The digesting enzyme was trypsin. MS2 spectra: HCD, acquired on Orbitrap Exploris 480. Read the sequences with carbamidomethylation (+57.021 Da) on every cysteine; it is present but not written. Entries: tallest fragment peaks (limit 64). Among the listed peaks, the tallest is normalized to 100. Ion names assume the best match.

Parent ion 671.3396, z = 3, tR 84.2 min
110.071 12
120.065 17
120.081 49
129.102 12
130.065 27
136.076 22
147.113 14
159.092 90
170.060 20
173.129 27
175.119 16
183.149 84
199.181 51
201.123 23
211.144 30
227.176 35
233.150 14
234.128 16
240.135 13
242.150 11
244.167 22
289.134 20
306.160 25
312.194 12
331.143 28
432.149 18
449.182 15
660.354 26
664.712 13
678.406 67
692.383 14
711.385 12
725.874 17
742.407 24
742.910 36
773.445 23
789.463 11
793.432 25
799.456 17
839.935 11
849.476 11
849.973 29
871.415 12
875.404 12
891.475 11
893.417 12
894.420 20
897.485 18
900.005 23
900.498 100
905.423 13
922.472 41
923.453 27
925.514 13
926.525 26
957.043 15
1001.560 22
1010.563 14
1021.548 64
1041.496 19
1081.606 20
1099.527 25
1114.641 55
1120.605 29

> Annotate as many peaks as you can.
- imm(H), 110.071
- imm(F), 120.081
- imm(W), 159.092
- y1, 175.119
- a2, 306.160
- internal IGC, 331.143
- b3, 449.182
- y6, 678.406
- y13^2, 725.874
- y7, 793.432
- y15^2, 839.935
- y8, 922.472
- y9, 1021.548
- y10, 1120.605

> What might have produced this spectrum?
#1 WFDIGCLVVEDPVHGIR	very strong

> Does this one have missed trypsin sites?
None were missed.